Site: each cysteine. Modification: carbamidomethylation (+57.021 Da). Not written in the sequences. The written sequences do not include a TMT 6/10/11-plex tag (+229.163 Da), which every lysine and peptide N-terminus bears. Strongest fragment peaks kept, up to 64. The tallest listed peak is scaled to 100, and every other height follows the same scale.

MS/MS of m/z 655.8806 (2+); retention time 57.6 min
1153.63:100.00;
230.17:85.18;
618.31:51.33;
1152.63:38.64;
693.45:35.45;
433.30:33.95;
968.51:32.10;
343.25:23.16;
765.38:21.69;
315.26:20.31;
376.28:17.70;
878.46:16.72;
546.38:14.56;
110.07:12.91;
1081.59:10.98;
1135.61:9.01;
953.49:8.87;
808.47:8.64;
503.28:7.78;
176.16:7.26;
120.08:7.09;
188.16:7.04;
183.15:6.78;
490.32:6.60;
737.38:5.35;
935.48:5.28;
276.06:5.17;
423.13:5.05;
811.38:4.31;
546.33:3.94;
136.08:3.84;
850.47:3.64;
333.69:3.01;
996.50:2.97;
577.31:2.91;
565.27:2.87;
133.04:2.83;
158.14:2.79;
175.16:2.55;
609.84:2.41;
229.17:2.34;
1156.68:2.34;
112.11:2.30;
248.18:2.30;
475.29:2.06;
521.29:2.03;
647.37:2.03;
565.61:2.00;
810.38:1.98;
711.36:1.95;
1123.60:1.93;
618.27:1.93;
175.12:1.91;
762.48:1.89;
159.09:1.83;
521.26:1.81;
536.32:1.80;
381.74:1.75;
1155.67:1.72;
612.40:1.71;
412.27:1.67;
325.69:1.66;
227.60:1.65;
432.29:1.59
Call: ICDFLGK
How sure: 0.99
Modified residues: only the fixed ones; Elemental formula: C54[13C]8H101N11[15N]2O15S; Calculated mass: 1309.7470 Da; Explained intensity: 59%; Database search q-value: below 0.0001; Precursor neutral mass: 1309.747 Da; Order not fixed by the main ion series: none
Fragment matches:
1153.63:100.00 [unassigned];
230.17:85.18 [whole tag];
618.31:51.33 [b3];
1152.63:38.64 [unassigned];
693.45:35.45 [y4];
433.30:33.95 [y2];
968.51:32.10 [y6];
343.25:23.16 [b1];
765.38:21.69 [b4];
315.26:20.31 [a1];
376.28:17.70 [y1];
878.46:16.72 [b5];
546.38:14.56 [y3];
110.07:12.91 [unassigned];
1081.59:10.98 [unassigned];
1135.61:9.01 [unassigned];
953.49:8.87 [unassigned];
808.47:8.64 [y5];
503.28:7.78 [b2];
176.16:7.26 [unassigned];
120.08:7.09 [immonium F];
188.16:7.04 [unassigned];
183.15:6.78 [unassigned];
490.32:6.60 [unassigned];
737.38:5.35 [a4];
935.48:5.28 [b6];
276.06:5.17 [internal CD];
423.13:5.05 [internal CDF];
811.38:4.31 [unassigned];
546.33:3.94 [unassigned];
136.08:3.84 [unassigned];
850.47:3.64 [a5];
333.69:3.01 [unassigned];
996.50:2.97 [unassigned];
577.31:2.91 [unassigned];
565.27:2.87 [unassigned];
133.04:2.83 [immonium C(cam)];
158.14:2.79 [unassigned];
175.16:2.55 [unassigned];
609.84:2.41 [unassigned];
229.17:2.34 [unassigned];
1156.68:2.34 [unassigned];
112.11:2.30 [unassigned];
248.18:2.30 [unassigned];
475.29:2.06 [a2];
521.29:2.03 [unassigned];
647.37:2.03 [precursor-NH3²⁺];
565.61:2.00 [unassigned];
810.38:1.98 [unassigned];
711.36:1.95 [unassigned];
1123.60:1.93 [unassigned];
618.27:1.93 [unassigned];
175.12:1.91 [unassigned];
762.48:1.89 [unassigned];
159.09:1.83 [unassigned];
521.26:1.81 [unassigned];
536.32:1.80 [unassigned];
381.74:1.75 [unassigned];
1155.67:1.72 [unassigned];
612.40:1.71 [unassigned];
412.27:1.67 [unassigned];
325.69:1.66 [unassigned];
227.60:1.65 [unassigned];
432.29:1.59 [unassigned]

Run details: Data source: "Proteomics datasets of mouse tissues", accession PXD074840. The sample was sourced from Mus musculus. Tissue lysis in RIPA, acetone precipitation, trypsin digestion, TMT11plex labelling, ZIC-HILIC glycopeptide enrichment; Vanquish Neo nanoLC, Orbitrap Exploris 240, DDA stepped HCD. Sample details: strain: C57BL/6N; sex: male and female mixed in TMT set. The sample was digested using trypsin. The mass spectrometer used was Orbitrap Exploris 240, with HCD as the fragmentation method.